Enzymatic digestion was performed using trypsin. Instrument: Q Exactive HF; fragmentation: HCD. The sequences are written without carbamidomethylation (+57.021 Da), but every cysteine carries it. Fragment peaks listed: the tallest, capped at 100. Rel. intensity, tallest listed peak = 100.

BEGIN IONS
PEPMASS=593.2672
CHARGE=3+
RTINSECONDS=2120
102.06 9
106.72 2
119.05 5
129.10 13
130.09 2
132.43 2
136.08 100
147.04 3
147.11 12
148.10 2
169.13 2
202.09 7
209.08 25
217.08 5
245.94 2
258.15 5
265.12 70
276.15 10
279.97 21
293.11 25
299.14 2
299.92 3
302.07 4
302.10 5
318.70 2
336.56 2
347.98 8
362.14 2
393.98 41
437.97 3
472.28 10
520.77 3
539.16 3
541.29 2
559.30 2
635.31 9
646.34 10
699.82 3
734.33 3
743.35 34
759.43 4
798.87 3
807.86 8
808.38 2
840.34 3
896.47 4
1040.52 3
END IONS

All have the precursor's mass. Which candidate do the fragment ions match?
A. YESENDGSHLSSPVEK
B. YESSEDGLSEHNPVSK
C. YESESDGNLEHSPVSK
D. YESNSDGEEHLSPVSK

A, peptide YESENDGSHLSSPVEK. Matches (b and y ions) = 13 for A, 5 for B, 7 for C and 6 for D.

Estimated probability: 0.99
Peak identities:
- imm Y, 136.08
- a2, 265.12
- y14++, 743.35
- b2, 293.11
- y1-H2O, 129.10
- y1, 147.11
- y6, 646.34
- y2, 276.15
- y4, 472.28
- y12++, 635.31
- imm E, 102.06
- y15++, 807.86
- y2-H2O, 258.15
- int. ES, 217.08
- y7, 759.43
- y8, 896.47
- y13++, 699.82
- y14-H2O++, 734.33
- y15-H2O++, 798.87
- y10++, 520.77
- y5, 559.30
- y5-H2O, 541.29
- y1-NH3, 130.09
- b3-H2O, 362.14